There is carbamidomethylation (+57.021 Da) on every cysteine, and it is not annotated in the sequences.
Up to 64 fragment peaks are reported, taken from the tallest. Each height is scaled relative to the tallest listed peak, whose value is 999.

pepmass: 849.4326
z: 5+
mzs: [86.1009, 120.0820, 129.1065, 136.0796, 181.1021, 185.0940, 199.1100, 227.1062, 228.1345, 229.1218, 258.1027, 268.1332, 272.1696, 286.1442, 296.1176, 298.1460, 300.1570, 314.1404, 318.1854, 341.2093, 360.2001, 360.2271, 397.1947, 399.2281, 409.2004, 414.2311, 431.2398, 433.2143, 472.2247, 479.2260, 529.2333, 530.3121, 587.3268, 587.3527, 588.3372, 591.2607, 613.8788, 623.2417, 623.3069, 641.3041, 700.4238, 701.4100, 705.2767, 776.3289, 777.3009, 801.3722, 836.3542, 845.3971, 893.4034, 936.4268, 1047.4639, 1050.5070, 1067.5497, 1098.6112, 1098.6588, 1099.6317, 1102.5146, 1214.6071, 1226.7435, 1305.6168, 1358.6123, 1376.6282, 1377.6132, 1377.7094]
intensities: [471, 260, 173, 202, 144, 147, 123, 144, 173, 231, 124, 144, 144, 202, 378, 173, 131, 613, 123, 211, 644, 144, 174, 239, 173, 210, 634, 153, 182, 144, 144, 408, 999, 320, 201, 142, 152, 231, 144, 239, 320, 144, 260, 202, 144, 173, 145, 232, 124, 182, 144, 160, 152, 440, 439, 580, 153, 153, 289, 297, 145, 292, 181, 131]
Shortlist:
1) IDSYQEPFTHSAPESIPDTFEDAVNILKPSTIIGVAGAGR (prob. 60%)
Observed mass: 4242.127 Da
Assigned peaks:
m/z 360.2001: y4
m/z 431.2398: y5
m/z 530.3121: y6
m/z 587.3268: y7
m/z 700.4238: y8
m/z 1098.6112: y12
m/z 1226.7435: y13
m/z 613.8788: y13²⁺
m/z 229.1218: b2
m/z 479.2260: b4
m/z 1376.6282: b12
m/z 845.3971: b15²⁺
m/z 298.1460: b3-H2O
m/z 1358.6123: b12-H2O
m/z 836.3542: b15-H2O²⁺
m/z 893.4034: b16-NH3²⁺
m/z 286.1442: int DAV
m/z 314.1404: int PES
m/z 399.2281: int PSTI
m/z 705.2767: int PDTFED
m/z 120.0820: Imm-F
m/z 136.0796: Imm-Y

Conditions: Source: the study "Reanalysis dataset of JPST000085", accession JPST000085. The biological material was derived from Homo sapiens. Deep single-shot proteome profiling of a human induced pluripotent stem cell line using a two-meter monolithic silica C18 capillary column without prefractionation. There are no experimental groups; runs appear to be repeated analyses of three samples. Experimental condition: strain: 585A1 induced pluripotent stem cell line; material: cells. Digested with trypsin. Acquisition was done on TripleTOF 5600.